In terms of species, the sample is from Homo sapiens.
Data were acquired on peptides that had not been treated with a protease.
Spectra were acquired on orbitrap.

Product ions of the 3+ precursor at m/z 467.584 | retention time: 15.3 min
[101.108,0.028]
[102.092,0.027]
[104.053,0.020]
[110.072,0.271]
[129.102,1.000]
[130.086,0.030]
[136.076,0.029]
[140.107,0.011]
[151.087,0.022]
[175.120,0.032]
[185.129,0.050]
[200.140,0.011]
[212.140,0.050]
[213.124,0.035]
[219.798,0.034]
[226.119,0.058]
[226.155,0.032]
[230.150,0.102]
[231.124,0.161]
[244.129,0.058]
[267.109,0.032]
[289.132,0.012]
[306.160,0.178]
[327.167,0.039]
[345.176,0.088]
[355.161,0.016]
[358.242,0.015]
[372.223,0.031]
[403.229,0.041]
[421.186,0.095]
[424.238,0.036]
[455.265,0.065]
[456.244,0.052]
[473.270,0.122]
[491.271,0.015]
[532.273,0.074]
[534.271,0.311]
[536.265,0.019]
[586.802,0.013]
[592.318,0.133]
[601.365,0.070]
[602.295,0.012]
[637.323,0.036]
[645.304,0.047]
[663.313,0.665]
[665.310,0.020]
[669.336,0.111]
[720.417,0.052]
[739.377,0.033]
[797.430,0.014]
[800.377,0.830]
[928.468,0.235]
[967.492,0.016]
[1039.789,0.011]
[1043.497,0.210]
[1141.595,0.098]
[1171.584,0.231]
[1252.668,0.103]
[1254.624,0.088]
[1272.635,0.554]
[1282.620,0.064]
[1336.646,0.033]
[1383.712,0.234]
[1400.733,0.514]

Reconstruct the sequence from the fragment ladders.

At charge 3+, a precursor m/z of 467.584 gives a neutral mass of 1399.730 Da.

The y series goes from the C-terminus, and its starting value is water plus a proton (19.018):
y2 306.160: +287.142 = a mass that would fit M + R, or T + W
y3 421.186: +115.026 = D
y4 534.271: +113.085 = L/I
y5 663.313: +129.042 = E
y6 800.377: +137.064 = H
y7 928.468: +128.091 = K
y8 1043.497: +115.029 = D
y9 1171.584: +128.087 = K
y10 1272.635: +101.051 = T
What is left from the last y ion to MH+: 128.10 = K

The b series goes from the N-terminus, and its starting value is a proton (1.007):
b2 230.150: +229.143 = a mass that would fit K + T
b3 358.242: +128.092 = K
b4 473.270: +115.028 = D
b5 601.365: +128.095 = K

Result: KTKDKHELD[287.142], incomplete where a mass is shown. Any L could be I.

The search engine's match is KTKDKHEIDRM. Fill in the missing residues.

RM accounts for the 287.142 gap (calc. 287.142).
Calculated mass 1399.724 Da; observed 1399.730 Da.

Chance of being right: 0.99
Peak identities: y2 306.16, y3 421.19, y4 534.27, y5 663.31, y6 800.38, y7 928.47, y8 1043.50, y9 1171.58, y10 1272.64, b2 230.15, b3 358.24, b4 473.27, b5 601.37, y2-NH3 289.13, y5-H2O 645.30, y10-H2O 1254.62, b2-H2O 212.14, b2-NH3 213.12, b4-H2O 455.27, b4-NH3 456.24, b6-H2O 720.42, a1 101.11, precursor 1400.73, int(KD) 244.13, int(HE) 267.11, int(TKD-H2O) 327.17, int(TKD) 345.18, int(KDK) 372.22, imm M 104.05, imm H 110.07